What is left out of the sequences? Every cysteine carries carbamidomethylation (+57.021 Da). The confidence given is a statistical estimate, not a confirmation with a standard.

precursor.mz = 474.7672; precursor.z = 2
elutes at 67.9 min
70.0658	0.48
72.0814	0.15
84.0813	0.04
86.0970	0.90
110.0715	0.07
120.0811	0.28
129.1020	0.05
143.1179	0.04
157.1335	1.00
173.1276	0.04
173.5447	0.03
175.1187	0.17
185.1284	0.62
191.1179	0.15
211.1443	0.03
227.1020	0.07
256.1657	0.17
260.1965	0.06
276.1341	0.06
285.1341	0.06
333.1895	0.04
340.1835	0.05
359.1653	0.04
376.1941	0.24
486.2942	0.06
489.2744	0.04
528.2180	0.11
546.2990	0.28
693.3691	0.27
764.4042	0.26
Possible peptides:
1. ALAFGLGGSR [0.99]
Formula: C42H69N13O12; Mass error: +1.0 ppm; Explained intensity: 74%; Cleavages seen: 6 of 9
Fragment annotation:
70.0658	0.48 [?]
72.0814	0.15 [?]
84.0813	0.04 [?]
86.0970	0.90 [imm. L/I]
110.0715	0.07 [?]
120.0811	0.28 [imm. F]
129.1020	0.05 [?]
143.1179	0.04 [?]
157.1335	1.00 [a(2)]
173.1276	0.04 [?]
173.5447	0.03 [?]
175.1187	0.17 [y(1)]
185.1284	0.62 [b(2)]
191.1179	0.15 [?]
211.1443	0.03 [?]
227.1020	0.07 [?]
256.1657	0.17 [b(3)]
260.1965	0.06 [?]
276.1341	0.06 [internal AFG]
285.1341	0.06 [?]
333.1895	0.04 [?]
340.1835	0.05 [?]
359.1653	0.04 [y(4)-NH3]
376.1941	0.24 [y(4)]
486.2942	0.06 [?]
489.2744	0.04 [y(5)]
528.2180	0.11 [?]
546.2990	0.28 [y(6)]
693.3691	0.27 [y(7)]
764.4042	0.26 [y(8)]

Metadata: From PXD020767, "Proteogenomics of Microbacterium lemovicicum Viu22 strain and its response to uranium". In terms of species, the sample is from Microbacterium sp. LEw-1055. The sample: strain: Viu22. Proteolysis: trypsin. Acquisition was done on Q Exactive HF.